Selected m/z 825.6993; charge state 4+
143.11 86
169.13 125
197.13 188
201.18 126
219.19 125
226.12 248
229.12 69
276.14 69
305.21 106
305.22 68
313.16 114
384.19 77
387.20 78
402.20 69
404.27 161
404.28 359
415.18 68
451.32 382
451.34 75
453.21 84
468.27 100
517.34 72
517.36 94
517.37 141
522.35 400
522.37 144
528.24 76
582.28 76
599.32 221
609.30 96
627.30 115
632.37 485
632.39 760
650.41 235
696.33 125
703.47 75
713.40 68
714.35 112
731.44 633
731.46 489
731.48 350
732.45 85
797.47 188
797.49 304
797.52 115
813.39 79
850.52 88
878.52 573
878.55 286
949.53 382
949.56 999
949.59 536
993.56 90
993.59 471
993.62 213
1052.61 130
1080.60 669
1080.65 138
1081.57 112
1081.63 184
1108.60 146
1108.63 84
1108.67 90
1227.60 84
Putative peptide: [iTRAQ8plex]-VIDVFAMPQSGTGVSVEAVDPVFQAK[iTRAQ8plex] (99%)
Mods: an iTRAQ 8-plex tag on the N-terminus and an iTRAQ 8-plex tag on K26; Chemical formula: C135[13C]14H239N35[15N]2O44S; Calculated monoisotopic mass: 3298.7733 Da; Intensity explained: 49%; Backbone bonds with an ion: 13 of 25; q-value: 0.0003; Species: Felis catus; Neutral mass: 3298.768 Da; Order not fixed by the main ion series: P8-V19, P21-V22
Fragment assignments:
ion	m/z
int PV-CO	169.13
int PV	197.13
int PQ	226.12
int ID	229.12
b1	404.28
int EAVD	415.18
y1	451.32
b2	517.36
y2	522.35
int PQSGTG	528.24
b3	632.39
y3	650.41
b4	731.46
y4	797.49
b5	878.52
b6	949.56
y6	993.59
a7	1052.61
b7	1080.60
y7	1108.63

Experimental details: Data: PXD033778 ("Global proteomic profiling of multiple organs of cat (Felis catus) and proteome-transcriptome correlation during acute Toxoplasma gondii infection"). Derived from Felis catus. Experimental condition: time: 7 days post-infection. The protease used was trypsin. The spectra were recorded on TripleTOF 5600.